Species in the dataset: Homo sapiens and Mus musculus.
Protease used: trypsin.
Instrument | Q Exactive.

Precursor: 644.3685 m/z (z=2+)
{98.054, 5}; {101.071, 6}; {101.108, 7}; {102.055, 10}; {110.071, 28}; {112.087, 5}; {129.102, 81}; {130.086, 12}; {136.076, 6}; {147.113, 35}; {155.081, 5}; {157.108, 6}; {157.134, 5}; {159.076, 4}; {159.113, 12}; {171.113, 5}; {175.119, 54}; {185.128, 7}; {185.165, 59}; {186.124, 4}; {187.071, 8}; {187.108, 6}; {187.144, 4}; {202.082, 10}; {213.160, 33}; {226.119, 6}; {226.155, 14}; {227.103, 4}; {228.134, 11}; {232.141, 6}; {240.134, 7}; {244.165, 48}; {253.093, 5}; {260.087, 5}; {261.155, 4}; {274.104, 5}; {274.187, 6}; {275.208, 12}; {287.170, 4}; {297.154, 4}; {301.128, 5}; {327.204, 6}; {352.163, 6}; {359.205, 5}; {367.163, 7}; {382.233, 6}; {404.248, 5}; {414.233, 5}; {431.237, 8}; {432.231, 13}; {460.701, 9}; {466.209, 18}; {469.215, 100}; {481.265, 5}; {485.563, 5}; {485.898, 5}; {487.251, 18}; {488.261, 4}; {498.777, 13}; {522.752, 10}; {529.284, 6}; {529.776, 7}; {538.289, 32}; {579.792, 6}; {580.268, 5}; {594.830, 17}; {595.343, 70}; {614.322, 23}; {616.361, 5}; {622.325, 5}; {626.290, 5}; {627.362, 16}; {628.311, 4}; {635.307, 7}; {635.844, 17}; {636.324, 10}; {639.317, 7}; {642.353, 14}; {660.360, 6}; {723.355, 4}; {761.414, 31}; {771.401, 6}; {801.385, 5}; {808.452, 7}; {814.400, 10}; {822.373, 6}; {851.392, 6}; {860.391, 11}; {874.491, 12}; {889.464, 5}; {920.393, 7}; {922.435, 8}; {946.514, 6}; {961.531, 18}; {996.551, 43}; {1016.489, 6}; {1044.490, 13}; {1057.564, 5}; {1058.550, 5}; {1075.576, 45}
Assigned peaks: y1+ +K (147.113), y2+ +K (275.208), y3+ +E (404.248), y5+ +QQ (660.360), y6+ +T (761.414), y7+ +L (874.491), y8+ +S (961.531), y8++ (481.265), y9+ +N (1075.576), y9++ (538.289), y10++ +L (594.830), b2+ +VL (213.160), b3+ +N (327.204), b4+ +S (414.233), y1-H2O+ (129.102), y1-NH3+ (130.086), y5-H2O+ (642.353), y9-H2O+ (1057.564), y9-NH3+ (1058.550), y9-H2O++ (529.284), y9-NH3++ (529.776), a2+ (185.165), precursor-NH3++ (635.844), imm. Q (101.071), imm. K (101.108), imm. E (102.055)
Putative peptide: VLNSLTQQEKK [0.99]
Molecular formula: C55H98N16O19
Theoretical neutral mass: 1286.7194 Da
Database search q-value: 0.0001
Order not shown by the fragments: none